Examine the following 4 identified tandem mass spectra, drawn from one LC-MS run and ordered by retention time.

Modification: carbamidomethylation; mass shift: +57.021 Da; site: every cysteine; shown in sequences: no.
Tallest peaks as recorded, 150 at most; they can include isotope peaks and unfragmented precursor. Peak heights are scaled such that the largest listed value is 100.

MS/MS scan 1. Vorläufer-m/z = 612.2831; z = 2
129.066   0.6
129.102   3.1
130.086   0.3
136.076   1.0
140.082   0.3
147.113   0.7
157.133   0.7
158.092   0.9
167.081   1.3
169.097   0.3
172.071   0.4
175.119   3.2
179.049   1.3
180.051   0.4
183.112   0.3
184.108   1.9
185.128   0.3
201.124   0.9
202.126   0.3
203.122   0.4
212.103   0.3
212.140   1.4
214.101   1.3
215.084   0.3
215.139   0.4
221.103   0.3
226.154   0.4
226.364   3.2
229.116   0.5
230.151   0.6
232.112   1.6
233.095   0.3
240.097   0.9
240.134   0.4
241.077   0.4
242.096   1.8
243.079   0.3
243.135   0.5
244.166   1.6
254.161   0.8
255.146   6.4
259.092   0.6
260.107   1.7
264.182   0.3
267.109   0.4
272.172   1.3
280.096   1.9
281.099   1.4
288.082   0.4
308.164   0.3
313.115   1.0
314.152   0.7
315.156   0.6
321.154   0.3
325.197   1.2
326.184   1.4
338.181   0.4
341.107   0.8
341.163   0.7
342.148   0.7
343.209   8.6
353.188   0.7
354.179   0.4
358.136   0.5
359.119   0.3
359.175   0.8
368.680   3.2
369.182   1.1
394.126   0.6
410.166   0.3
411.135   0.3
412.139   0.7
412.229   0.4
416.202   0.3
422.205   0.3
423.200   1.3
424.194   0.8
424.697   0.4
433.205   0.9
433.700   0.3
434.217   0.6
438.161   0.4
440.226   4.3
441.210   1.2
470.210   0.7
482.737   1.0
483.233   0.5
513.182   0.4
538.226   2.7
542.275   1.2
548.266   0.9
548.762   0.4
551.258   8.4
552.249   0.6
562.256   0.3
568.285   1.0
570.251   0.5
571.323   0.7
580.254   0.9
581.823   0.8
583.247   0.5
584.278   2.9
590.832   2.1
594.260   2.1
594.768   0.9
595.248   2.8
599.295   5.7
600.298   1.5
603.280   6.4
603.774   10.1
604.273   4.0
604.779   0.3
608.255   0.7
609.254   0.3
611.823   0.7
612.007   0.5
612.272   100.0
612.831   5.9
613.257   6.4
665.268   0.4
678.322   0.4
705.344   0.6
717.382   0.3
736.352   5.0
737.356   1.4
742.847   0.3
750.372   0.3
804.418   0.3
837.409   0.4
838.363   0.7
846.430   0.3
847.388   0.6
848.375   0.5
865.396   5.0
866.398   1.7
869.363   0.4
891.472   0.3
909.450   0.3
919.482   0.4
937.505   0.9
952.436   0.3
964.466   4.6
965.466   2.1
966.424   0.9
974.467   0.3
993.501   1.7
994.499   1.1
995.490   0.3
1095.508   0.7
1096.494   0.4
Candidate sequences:
- QMVEHGGFYR (secure, 99%)
Calculated monoisotopic mass: 1222.5553 Da | Residues the ladder does not order: G7-F8
Annotated peaks:
Y immonium: 136.076
y1-17: 158.092
y1: 175.119
a2: 232.112
b2-18: 242.096
b2-17: 243.079
b2: 260.107
y2-17: 321.154
y2: 338.181
b3-18: 341.163
b3-17: 342.148
b3: 359.175
y6(2+): 368.680
y6(2+) iso1: 369.182
VEHG internal: 423.200
y7-18(2+): 424.194
y7-18(2+) iso1: 424.697
y7(2+): 433.205
b4-18: 470.210
y8(2+): 482.737
y4: 542.275
y5: 599.295
y5 iso1: 600.298
p-18(2+): 603.280
p-17(2+): 603.774
p-17(2+) iso1: 604.273
p-17(2+) iso2: 604.779
b5-17: 608.255
b5-17 iso1: 609.254
b6-17: 665.268
y6: 736.352
y6 iso1: 737.356
y7-18: 847.388
y7-17: 848.375
y7: 865.396
y7 iso1: 866.398
b8-17: 869.363
y8: 964.466
y8 iso1: 965.466
y9: 1095.508

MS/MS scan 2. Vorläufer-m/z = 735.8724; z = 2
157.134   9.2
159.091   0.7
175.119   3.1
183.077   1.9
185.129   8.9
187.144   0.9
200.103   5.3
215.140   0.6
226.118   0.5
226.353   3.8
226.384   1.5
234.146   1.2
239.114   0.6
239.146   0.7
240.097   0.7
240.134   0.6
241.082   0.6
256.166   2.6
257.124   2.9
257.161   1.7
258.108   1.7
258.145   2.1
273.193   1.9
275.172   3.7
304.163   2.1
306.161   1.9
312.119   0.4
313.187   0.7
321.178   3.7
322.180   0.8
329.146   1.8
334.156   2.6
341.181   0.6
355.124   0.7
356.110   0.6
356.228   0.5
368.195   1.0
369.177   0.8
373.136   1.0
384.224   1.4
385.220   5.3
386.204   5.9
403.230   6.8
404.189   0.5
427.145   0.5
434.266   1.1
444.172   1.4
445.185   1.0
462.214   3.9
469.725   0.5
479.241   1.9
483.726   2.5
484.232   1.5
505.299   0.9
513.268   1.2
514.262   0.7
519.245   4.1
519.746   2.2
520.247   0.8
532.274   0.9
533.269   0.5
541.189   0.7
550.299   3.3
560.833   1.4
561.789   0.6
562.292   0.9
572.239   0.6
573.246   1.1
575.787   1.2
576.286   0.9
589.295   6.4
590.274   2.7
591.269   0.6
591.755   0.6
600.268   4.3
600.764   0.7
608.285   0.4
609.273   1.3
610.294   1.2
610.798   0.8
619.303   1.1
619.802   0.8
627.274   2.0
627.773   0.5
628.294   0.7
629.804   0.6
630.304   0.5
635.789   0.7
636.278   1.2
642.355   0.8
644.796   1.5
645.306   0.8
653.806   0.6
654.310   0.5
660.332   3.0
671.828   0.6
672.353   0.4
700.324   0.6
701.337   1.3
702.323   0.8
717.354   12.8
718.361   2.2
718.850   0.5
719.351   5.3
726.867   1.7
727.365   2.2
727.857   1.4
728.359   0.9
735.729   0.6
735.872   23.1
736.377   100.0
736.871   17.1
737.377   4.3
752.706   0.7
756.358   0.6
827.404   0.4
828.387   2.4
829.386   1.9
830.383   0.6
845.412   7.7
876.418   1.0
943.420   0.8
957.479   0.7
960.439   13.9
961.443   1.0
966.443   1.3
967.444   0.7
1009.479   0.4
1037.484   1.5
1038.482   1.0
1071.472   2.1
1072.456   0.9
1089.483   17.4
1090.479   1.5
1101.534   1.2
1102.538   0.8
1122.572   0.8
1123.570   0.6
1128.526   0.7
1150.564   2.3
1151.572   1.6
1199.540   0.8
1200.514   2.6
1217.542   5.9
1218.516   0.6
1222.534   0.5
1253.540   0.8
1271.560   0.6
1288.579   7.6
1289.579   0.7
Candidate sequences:
- VREEWEHAISSK (secure, 99%)
Calculated monoisotopic mass: 1469.7263 Da | Residues the ladder does not order: V1-R2, S11-K12
Annotated peaks:
W immonium: 159.091
y2: 234.146
y3: 321.178
y3 iso1: 322.180
b3-17: 368.195
b3: 385.220
y7(2+): 386.204
y4: 434.266
y8(2+): 479.241
b7(2+): 483.726
b7(2+) iso1: 484.232
y5: 505.299
b4: 514.262
b8(2+): 519.245
b8(2+) iso1: 519.746
b8(2+) iso2: 520.247
b9(2+): 575.787
b9(2+) iso1: 576.286
y10(2+): 608.285
b10-18(2+): 610.294
b10-18(2+) iso1: 610.798
b10(2+): 619.303
b10(2+) iso1: 619.802
y6: 642.355
p-18(2+): 726.867
p-17(2+): 727.365
p(2+): 735.872
y8: 957.479
b7: 966.443
b7 iso1: 967.444
b8: 1037.484
b8 iso1: 1038.482
a9: 1122.572
a9 iso1: 1123.570
b9: 1150.564
b9 iso1: 1151.572
Likely interfering peptide: ALAQEDQGAGEVER [z=2] - y1 175.119, b2 185.129, b3 256.166, y2 304.163, b4 384.224, y3 403.230, b5 513.268, y4 532.274, y5 589.295, b6 628.294, y6 660.332, y7 717.354, b7 756.358, y8 845.412, y9 960.439, y10 1089.483, y11 1217.542, y12 1288.579

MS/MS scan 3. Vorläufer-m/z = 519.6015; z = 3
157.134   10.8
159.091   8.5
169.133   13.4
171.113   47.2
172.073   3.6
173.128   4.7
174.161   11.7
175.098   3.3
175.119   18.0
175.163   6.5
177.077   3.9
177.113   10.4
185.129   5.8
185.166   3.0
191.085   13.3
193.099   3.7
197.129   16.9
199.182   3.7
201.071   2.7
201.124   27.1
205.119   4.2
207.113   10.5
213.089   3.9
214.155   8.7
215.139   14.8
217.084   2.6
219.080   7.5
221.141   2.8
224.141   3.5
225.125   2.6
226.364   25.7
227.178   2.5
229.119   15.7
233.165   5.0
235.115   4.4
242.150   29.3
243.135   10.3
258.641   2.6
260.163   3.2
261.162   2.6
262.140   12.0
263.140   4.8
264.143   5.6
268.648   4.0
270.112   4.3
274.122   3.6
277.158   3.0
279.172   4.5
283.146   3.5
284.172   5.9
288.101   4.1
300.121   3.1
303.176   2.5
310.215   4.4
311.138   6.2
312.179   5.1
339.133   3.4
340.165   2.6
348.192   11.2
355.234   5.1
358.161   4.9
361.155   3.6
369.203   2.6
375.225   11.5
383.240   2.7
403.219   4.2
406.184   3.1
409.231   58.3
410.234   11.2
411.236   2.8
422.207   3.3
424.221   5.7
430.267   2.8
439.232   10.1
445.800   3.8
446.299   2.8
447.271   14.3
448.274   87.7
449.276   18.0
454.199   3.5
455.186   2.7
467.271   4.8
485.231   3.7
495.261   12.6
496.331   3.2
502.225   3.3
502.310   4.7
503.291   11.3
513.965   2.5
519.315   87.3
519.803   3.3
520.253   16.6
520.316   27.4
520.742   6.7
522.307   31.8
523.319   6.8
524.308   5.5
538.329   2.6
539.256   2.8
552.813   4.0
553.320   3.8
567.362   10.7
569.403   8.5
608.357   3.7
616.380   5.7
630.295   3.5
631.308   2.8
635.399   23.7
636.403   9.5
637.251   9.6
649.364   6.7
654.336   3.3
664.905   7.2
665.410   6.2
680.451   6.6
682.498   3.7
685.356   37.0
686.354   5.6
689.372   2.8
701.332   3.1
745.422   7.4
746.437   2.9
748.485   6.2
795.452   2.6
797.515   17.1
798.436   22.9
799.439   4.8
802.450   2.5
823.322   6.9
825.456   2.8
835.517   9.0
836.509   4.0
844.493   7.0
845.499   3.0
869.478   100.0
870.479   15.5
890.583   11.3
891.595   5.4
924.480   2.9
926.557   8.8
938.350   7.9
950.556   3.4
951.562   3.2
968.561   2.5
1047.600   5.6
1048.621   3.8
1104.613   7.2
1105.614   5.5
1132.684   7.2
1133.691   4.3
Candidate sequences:
- MSSFGPDSLLLPHR (secure, 99%)
Calculated monoisotopic mass: 1555.7817 Da | Residues the ladder does not order: M1-S2, S3-F4, P6-D7
Annotated peaks:
y1: 175.119
a2: 191.085
b2-18: 201.071
y3(2+): 205.119
b2: 219.080
b3-18: 288.101
y2: 312.179
y3: 409.231
y3 iso1: 410.234
y3 iso2: 411.236
y10(2+): 552.813
y10(2+) iso1: 553.320
y5: 635.399
y5 iso1: 636.403
y6: 748.485
y7: 835.517
y9: 1047.600
y10: 1104.613
y10 iso1: 1105.614
Likely interfering peptide: AVALYFIDK [z=2] - b2 171.113, b3 242.150, y2 262.140, b4 355.234, y3 375.225, y5 685.356, y6 798.436, y7 869.478

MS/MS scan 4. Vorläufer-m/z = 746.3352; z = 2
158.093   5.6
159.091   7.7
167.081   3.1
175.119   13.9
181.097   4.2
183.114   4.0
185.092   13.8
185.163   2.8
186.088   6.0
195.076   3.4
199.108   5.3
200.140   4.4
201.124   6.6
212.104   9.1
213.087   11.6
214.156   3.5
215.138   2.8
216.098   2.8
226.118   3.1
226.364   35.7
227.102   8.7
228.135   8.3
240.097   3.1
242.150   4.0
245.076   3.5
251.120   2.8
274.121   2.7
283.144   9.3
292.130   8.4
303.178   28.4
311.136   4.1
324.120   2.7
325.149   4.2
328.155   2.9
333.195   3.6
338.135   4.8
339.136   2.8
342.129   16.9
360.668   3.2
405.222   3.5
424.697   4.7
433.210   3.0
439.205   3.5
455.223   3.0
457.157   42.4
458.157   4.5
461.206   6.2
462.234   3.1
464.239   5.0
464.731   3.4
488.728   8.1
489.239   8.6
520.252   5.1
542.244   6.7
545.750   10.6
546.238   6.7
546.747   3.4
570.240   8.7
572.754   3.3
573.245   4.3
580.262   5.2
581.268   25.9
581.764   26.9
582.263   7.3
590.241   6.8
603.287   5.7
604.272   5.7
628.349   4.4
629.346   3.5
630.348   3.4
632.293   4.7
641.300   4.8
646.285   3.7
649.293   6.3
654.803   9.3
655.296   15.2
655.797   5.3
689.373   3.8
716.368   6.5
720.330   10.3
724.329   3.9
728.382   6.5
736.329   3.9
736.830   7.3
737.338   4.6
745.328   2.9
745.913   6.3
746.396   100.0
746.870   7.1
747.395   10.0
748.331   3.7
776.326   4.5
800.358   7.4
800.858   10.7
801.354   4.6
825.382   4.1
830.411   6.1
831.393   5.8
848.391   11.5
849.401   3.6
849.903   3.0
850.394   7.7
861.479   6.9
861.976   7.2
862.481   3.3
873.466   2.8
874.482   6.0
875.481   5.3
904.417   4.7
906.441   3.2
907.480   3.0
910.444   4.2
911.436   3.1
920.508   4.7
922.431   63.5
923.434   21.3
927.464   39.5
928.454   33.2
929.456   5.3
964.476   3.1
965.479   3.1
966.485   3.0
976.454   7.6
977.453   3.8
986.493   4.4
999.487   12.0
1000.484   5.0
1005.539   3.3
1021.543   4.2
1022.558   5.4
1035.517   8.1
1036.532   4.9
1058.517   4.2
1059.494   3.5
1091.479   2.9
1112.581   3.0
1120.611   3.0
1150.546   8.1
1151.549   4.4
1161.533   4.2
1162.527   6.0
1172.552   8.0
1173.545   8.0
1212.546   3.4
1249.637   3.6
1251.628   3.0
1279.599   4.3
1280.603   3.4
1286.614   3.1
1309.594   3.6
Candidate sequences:
- DPEDIPTFDEWK (secure, 99%)
Calculated monoisotopic mass: 1490.6565 Da | Residues the ladder does not order: D1-P2, F8-D9, W11-K12
Annotated peaks:
W immonium: 159.091
a2: 185.092
b2-18: 195.076
b2: 213.087
b3-18: 324.120
y2: 333.195
b3: 342.129
b4: 457.157
b4 iso1: 458.157
PTFD internal: 461.206
y3: 462.234
a5: 542.244
b5: 570.240
b6-18: 649.293
y5: 724.329
PTFDEW internal: 776.326
y6: 825.382
y7-18: 904.417
y7: 922.431
y7 iso1: 923.434
y8: 1035.517
y9: 1150.546
y9 iso1: 1151.549
y10: 1279.599
y10 iso1: 1280.603

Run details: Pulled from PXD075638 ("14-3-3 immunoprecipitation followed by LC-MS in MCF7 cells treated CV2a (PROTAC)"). The sample comes from Homo sapiens. Cleaved with trypsin. Spectra from Orbitrap Exploris 480, fragmentation method HCD.